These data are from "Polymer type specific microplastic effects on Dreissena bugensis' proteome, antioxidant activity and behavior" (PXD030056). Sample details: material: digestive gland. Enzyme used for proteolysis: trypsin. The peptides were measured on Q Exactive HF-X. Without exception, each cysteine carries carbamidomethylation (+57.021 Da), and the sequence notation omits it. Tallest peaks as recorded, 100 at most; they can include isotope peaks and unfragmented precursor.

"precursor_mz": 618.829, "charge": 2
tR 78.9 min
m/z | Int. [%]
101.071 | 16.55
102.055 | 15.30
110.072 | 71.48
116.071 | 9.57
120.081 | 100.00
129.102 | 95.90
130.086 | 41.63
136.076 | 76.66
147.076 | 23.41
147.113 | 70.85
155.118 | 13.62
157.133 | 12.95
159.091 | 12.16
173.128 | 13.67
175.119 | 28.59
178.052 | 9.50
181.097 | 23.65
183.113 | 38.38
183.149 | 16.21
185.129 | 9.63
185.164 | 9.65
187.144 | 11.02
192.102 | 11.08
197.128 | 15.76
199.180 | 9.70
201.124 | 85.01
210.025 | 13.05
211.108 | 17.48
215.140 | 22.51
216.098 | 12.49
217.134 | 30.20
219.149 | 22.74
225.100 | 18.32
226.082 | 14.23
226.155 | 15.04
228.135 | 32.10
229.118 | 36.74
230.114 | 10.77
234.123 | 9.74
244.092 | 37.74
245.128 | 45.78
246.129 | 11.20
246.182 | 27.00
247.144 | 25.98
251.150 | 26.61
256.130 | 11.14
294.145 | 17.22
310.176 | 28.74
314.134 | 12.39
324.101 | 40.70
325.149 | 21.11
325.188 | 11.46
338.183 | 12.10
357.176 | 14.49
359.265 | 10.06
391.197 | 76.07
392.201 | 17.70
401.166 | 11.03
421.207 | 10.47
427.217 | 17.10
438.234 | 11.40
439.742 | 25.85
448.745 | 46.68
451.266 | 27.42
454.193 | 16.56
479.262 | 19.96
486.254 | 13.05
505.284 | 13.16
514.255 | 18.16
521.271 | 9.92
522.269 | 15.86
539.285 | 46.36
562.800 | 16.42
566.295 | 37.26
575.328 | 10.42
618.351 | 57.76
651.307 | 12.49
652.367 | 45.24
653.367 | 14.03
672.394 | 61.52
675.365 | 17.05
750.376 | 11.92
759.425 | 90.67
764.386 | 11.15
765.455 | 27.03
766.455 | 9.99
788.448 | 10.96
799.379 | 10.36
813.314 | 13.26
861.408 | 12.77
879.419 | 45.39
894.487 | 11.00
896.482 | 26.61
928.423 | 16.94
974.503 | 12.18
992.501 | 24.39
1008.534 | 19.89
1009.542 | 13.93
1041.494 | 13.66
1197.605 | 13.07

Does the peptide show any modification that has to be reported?
No, none.

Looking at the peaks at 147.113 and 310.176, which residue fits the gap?
Gap: 163.063 | Match: tyrosine (Y) | Residue mass: 163.063

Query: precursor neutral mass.
Multiplying (m/z − 1.00728) by 2 gives a neutral mass of 1235.643 Da.

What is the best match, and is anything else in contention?
EVNELLTQYK
How sure: high

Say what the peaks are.
| m/z | ion |
|---|---|
| 147.11 | y1 |
| 310.18 | y2 |
| 438.23 | y3 |
| 539.29 | y4 |
| 652.37 | y5 |
| 765.46 | y6 |
| 894.49 | y7 |
| 1008.53 | y8 |
| 229.12 | b2 |
| 129.10 | y1-18 |
| 130.09 | y1-17 |
| 421.21 | y3-17 |
| 521.27 | y4-18 |
| 211.11 | b2-18 |
| 325.15 | b3-18 |
| 454.19 | b4-18 |
| 102.06 | a1 |
| 201.12 | a2 |
| 357.18 | int. NEL |
| 101.07 | Imm-Q |
| 136.08 | Imm-Y |
| 653.37 | y5 M+1 |
| 766.46 | y6 M+1 |
| 1009.54 | y8 M+1 |